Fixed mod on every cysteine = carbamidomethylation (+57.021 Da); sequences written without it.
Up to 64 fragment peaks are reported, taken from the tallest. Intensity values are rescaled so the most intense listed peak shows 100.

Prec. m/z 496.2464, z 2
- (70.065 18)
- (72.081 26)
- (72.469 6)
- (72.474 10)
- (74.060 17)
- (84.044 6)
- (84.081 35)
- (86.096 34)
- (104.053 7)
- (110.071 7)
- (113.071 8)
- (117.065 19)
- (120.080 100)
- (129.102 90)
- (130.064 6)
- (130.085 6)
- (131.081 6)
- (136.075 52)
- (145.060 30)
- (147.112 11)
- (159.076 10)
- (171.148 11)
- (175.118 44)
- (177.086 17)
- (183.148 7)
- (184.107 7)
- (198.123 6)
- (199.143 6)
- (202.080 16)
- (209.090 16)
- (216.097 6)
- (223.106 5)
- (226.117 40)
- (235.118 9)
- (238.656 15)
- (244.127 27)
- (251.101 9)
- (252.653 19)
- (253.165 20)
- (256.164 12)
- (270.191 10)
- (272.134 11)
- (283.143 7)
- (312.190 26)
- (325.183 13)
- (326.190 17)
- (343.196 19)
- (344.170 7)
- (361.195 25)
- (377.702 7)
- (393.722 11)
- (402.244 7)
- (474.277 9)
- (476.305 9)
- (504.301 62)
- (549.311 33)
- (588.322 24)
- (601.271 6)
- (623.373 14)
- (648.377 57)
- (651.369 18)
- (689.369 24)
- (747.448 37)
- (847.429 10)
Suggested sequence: SGGTTNIWR 99%
Chemical formula: C42H66N14O14
From protein: Putative Nitrite oxidoreductase, membrane subunit (NITMOv2_3624, A0A0K2GGE5)
Protein positions: 143-151
Observed mass: 990.478 Da
Termini: one end was not made by the enzyme
Peak labels:
imm T: 74.060
imm L/I: 86.096
a2: 117.065
b2: 145.060
y1: 175.118
b3: 202.080
y2-17: 344.170
y2: 361.195
y3: 474.277
y4: 588.322
y5: 689.369
y7: 847.429

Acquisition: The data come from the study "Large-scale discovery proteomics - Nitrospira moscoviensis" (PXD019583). In terms of species, the sample is from Nitrospira moscoviensis. The sample: run type: fraction series; strain: M-1; genome: NZ_CP011801.1; material: cells; medium: NOB mineral salts medium with nitrite; setting: membrane bioreactor, steady state; extract: soluble protein fraction, high pH reversed-phase fractionated; fraction: high pH fraction 4. Proteolysis: trypsin. The instrument in this experiment was Q Exactive.